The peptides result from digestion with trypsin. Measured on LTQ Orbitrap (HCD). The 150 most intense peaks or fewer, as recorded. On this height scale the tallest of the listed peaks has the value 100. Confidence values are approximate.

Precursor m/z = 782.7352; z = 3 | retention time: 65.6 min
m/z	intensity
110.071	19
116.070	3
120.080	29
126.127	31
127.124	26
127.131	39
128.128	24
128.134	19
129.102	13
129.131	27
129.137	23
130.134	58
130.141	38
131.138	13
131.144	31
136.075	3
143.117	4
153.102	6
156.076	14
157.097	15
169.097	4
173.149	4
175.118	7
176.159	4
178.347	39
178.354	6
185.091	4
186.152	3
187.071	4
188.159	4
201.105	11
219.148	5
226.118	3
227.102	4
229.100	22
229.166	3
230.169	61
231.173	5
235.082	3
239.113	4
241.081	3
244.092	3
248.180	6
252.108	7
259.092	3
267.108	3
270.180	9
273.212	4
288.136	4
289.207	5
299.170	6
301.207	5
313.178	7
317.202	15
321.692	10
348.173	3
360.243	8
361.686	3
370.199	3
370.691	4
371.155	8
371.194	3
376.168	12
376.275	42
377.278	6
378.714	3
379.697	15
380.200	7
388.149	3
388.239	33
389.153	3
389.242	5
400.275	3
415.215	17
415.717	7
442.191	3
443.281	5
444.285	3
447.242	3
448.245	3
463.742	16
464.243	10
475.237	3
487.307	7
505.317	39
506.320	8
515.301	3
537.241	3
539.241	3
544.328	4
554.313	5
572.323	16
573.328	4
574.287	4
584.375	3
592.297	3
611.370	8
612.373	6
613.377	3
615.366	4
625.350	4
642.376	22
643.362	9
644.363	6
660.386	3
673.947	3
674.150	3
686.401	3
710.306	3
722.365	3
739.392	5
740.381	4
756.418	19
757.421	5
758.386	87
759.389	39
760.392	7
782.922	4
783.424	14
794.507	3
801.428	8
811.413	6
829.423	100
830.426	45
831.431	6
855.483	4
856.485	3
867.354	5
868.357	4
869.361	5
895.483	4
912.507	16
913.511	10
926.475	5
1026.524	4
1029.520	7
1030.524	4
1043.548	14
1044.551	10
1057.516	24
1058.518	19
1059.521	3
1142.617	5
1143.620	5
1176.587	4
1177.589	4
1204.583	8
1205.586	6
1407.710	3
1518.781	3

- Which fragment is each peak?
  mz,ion
376.28,y1
505.32,y2
642.38,y3
321.69,y3(2+)
756.42,y4
378.71,y4(2+)
855.48,y5
912.51,y6
1043.55,y7
1142.62,y8
317.20,b1
388.24,b2
572.32,b4
643.36,b5
758.39,b6
829.42,b7
926.48,b8
1057.52,b9
1204.58,b10
487.31,y2-H2O
313.18,y3-NH3(2+)
739.39,y4-NH3
370.20,y4-NH3(2+)
895.48,y6-NH3
448.25,y6-NH3(2+)
1026.52,y7-NH3
554.31,b4-H2O
625.35,b5-H2O
740.38,b6-H2O
811.41,b7-H2O
289.21,a1
360.24,a2
544.33,a4
615.37,a5
801.43,a7
1029.52,a9
1176.59,a10
129.10,int. GV-CO
157.10,int. GV
169.10,int. AP
185.09,int. PS
187.07,int. AD
201.11,int. PM-CO
229.10,int. PM
239.11,int. HE-CO
252.11,int. NH
267.11,int. HE
288.14,int. VMG
371.16,int. PSAD
376.17,int. PMF
442.19,int. PSADA
475.24,int. PMFV
539.24,int. PSADAP
110.07,Imm-H
120.08,Imm-F
230.17,whole tag
126.13,reporter ion
127.12,reporter ion
127.13,reporter ion
128.13,reporter ion
128.13,reporter ion
129.13,reporter ion
129.14,reporter ion
130.13,reporter ion
130.14,reporter ion
131.14,reporter ion
131.14,reporter ion
231.17,whole tag iso1
377.28,y1 iso1
389.24,b2 iso1
506.32,y2 iso1
573.33,b4 iso1
644.36,b5 iso1
757.42,y4 iso1
759.39,b6 iso1
760.39,b6 iso2
830.43,b7 iso1
831.43,b7 iso2
856.49,y5 iso1
913.51,y6 iso1
1030.52,a9 iso1
1044.55,y7 iso1
1058.52,b9 iso1
1059.52,b9 iso2
1143.62,y8 iso1
1177.59,a10 iso1
1205.59,b10 iso1

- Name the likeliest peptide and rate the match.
  [TMT6plex]-SAPSADAPMFVMGVNHEK[TMT6plex]
Confidence: firm, 99%